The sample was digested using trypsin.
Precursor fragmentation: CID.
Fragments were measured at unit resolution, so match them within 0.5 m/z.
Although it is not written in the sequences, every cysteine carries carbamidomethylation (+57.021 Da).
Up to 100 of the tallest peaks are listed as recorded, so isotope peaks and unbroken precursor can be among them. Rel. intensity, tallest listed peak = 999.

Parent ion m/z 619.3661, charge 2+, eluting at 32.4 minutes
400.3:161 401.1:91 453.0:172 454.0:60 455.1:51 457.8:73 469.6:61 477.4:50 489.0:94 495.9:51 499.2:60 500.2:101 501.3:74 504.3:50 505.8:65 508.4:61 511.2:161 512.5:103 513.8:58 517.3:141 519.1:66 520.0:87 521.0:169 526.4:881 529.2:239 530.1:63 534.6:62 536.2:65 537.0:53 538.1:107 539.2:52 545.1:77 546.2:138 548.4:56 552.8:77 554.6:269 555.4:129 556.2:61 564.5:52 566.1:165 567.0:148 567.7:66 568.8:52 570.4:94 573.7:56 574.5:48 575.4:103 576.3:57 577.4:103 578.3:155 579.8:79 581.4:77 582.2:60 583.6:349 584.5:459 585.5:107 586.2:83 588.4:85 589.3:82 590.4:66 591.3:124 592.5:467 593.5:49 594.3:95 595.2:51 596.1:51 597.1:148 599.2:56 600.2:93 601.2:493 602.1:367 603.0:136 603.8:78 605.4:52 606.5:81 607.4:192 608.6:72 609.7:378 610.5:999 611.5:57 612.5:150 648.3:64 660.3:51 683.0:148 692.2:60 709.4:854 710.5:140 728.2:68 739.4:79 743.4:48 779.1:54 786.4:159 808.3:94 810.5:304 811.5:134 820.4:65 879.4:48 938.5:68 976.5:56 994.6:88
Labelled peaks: 400.3 is y3 +RPK, 612.5 is y5 +LV, 709.4 is y6 +P, 810.5 is y7 +T, 938.5 is y8 +Q, 526.4 is y9 2+ +L, 529.2 is b5, 739.4 is b7 +PL, 994.6 is b9 +VR, 511.2 is b5-H2O, 610.5 is parent-H2O 2+, 530.1 is b5 M+1, 710.5 is y6 M+1, 811.5 is y7 M+1
Proposed peptide: ADLQTPLVRPK
Conf.: 0.99
Modified residues: none
Formula: C55H96N16O16
Calculated monoisotopic mass: 1236.7190 Da
Explained intensity: 32%
Cleavages seen: 8 of 10
Neutral mass: 1236.718 Da